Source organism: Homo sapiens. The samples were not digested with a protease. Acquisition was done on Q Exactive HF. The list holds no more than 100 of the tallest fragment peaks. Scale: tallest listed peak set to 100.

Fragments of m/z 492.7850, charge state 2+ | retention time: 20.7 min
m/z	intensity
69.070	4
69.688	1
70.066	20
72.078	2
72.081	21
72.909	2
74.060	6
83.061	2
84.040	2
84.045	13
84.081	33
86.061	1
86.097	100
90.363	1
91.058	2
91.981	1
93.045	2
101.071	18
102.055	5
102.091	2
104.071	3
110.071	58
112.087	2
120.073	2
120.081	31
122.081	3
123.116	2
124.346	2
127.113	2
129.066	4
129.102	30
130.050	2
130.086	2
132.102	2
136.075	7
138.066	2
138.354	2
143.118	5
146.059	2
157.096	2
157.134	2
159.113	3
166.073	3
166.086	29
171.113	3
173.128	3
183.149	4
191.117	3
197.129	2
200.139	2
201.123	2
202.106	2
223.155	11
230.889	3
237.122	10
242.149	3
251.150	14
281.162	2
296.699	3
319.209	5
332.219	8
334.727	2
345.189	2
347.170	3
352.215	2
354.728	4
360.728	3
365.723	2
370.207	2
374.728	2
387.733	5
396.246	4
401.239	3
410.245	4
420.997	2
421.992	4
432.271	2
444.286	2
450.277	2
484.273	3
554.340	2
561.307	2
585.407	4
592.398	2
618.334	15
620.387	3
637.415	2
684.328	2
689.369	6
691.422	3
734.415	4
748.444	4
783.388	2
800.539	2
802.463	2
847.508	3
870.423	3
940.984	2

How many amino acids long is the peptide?
It contains 9 residues.

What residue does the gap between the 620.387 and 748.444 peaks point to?
Observed difference: 128.057. Matching residue: glutamine (Q). Residue mass: 128.059.

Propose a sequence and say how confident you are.
HLKAGLQAF
Posterior probability: 99%
Runners-up: -

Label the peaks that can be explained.
- immonium Q-NH3, 84.045
- immonium K-NH3, 84.081
- immonium L/I, 86.097
- immonium Q, 101.071
- immonium H, 110.071
- immonium F, 120.081
- internal AG, 129.066
- internal GL-CO, 143.118
- y1, 166.086
- internal GL, 171.113
- internal KA, 200.139
- a2, 223.155
- y2, 237.122
- internal LQ, 242.149
- b2, 251.150
- y3-H2O, 347.170
- b7-H2O²⁺, 365.723
- internal AGLQ, 370.207
- b7²⁺, 374.728
- b8-H2O²⁺, 401.239
- b8²⁺, 410.245
- b4-H2O, 432.271
- b4, 450.277
- precursor-NH3²⁺, 484.273
- a6, 592.398
- b6, 620.387
- y7, 734.415
- b7, 748.444
- b8-NH3, 802.463
- y8, 847.508